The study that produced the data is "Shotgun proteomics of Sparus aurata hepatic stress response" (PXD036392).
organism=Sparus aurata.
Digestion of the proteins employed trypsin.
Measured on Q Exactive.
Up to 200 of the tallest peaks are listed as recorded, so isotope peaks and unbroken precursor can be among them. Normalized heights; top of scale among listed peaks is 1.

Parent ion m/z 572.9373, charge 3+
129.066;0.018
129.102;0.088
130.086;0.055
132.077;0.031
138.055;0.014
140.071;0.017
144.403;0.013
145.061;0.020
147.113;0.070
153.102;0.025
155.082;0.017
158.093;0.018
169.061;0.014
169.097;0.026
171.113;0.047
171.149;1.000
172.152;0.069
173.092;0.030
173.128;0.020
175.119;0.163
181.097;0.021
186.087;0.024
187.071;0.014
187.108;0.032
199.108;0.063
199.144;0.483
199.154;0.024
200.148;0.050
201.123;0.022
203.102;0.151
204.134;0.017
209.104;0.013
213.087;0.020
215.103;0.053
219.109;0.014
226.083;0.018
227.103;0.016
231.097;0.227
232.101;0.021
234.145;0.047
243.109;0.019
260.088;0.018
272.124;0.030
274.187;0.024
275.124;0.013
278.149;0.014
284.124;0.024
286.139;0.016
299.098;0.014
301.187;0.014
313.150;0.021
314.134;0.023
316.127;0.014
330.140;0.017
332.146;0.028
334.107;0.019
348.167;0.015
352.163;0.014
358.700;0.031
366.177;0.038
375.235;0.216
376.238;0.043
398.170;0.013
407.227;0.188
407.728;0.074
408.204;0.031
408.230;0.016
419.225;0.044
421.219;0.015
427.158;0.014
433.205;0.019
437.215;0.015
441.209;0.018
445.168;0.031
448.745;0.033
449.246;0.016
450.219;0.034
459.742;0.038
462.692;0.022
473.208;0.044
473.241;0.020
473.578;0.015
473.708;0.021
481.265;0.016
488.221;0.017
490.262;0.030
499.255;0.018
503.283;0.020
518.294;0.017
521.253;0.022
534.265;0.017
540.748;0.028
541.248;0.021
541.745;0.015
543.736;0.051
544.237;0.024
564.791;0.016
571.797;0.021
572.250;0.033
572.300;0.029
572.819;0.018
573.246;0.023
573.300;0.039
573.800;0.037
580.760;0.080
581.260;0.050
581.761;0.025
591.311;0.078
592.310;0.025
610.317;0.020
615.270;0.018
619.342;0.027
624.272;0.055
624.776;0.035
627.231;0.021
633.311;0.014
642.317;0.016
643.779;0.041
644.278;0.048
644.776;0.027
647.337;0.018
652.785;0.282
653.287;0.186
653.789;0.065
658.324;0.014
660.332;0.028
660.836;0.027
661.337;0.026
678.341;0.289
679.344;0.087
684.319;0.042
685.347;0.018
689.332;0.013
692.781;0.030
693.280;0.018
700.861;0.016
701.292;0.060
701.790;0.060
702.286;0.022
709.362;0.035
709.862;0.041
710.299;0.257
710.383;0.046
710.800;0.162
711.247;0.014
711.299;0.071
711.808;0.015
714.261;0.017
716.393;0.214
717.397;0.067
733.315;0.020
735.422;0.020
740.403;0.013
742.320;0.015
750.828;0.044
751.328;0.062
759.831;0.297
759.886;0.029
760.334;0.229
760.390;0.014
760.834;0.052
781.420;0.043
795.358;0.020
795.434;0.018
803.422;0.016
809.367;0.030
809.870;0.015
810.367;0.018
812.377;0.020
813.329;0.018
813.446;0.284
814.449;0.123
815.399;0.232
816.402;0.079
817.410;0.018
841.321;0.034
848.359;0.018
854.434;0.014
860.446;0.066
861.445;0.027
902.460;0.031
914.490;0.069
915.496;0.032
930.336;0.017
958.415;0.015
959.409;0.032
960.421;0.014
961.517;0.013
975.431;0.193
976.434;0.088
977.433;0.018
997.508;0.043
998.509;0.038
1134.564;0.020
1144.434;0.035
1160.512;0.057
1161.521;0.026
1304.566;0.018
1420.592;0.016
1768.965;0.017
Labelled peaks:
mz,ion
145.061,internal GS
158.093,y1-NH3
171.149,a2
172.152,a2 isotope
173.128,internal TV-CO
175.119,y1
186.087,internal GQ
187.108,internal VD-CO
199.144,b2
200.148,b2 isotope
201.123,internal TV
215.103,internal VD
260.088,internal DGS
272.124,internal VDG
274.187,y2
330.140,internal GSGQ
375.235,y3
376.238,y3 isotope
408.204,y7 2+
488.221,y8 2+
490.262,y4
543.736,y9-NH3 2+
544.237,y9-NH3 2+ isotope
580.760,y10 2+
581.260,y10 2+ isotope
581.761,y10 2+ 2nd isotope
591.311,y5
592.310,y5 isotope
615.270,y11-H2O 2+
624.272,y11 2+
624.776,y11 2+ isotope
643.779,y12-H2O 2+
644.278,y12-NH3 2+
644.776,y12-NH3 2+ isotope
652.785,y12 2+
653.287,y12 2+ isotope
653.789,y12 2+ 2nd isotope
660.332,y6-H2O
678.341,y6
679.344,y6 isotope
701.292,y13-H2O 2+
701.790,y13-H2O 2+ isotope
702.286,y13-H2O 2+ 2nd isotope
710.299,y13 2+
710.800,y13 2+ isotope
711.299,y13 2+ 2nd isotope
750.828,y14-H2O 2+
751.328,y14-H2O 2+ isotope
759.831,y14 2+
760.334,y14 2+ isotope
760.834,y14 2+ 2nd isotope
809.367,y15 2+
809.870,y15 2+ isotope
810.367,y15 2+ 2nd isotope
815.399,y7
816.402,y7 isotope
817.410,y7 2nd isotope
975.431,y8
976.434,y8 isotope
977.433,y8 2nd isotope
1160.512,y10
1161.521,y10 isotope
1304.566,y12
Best hit: VVVDGSGQC[+57.0215]HSTDTVR - confident, 99%
Mods: carbamidomethylation on C9; Precursor error: +0.2 ppm; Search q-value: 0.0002; Source protein: E3 ubiquitin-protein ligase (SMURF2, A0A671TZC0); Location: 39-54; Precursor neutral mass: 1715.790 Da
Probably mixed in: VVTPSVHHGGVGSPTSAK (3+, m/z 572.97): y1 147.113, y5 503.283, y7 647.337, y9 803.422, y10 860.446, y11 997.508, y12 1134.564